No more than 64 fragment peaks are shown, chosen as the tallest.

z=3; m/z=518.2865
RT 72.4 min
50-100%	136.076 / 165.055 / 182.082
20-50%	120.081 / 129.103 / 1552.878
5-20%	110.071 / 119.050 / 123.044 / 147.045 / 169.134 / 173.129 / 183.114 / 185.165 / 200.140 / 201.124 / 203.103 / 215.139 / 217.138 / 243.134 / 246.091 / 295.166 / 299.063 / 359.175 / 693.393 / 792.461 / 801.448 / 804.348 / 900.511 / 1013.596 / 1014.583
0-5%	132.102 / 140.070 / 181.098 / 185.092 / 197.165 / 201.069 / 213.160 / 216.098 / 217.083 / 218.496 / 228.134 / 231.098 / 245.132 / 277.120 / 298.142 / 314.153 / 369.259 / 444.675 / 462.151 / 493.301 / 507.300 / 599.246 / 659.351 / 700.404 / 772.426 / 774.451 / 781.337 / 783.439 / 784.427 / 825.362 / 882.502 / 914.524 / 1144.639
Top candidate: KLKSQDTVLMNLY
Confidence: 0.99
Not ruled out: none close
Modifications: none
Formula: C69H117N17O21S
Mass error: +3.0 ppm
Explained intensity: 40%
Cleavages seen: 7 of 12
Precursor neutral mass: 1551.838 Da
Peak assignments: imm(Y) = 136.08, y1 = 182.08, y2 = 295.17, int(LMN) = 359.18, b9 2+ = 507.30, b6 = 700.40, b7-H2O = 783.44, b7-NH3 = 784.43, b7 = 801.45, b8-H2O = 882.50, b8 = 900.51, b9 = 1013.60, b10 = 1144.64

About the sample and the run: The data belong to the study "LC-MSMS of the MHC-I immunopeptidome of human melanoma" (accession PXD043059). The sample was prepared from Homo sapiens. Experimental condition: extract: MHC class I immunoprecipitated peptides. Enzyme: none (no digestion step). Source instrument: orbitrap.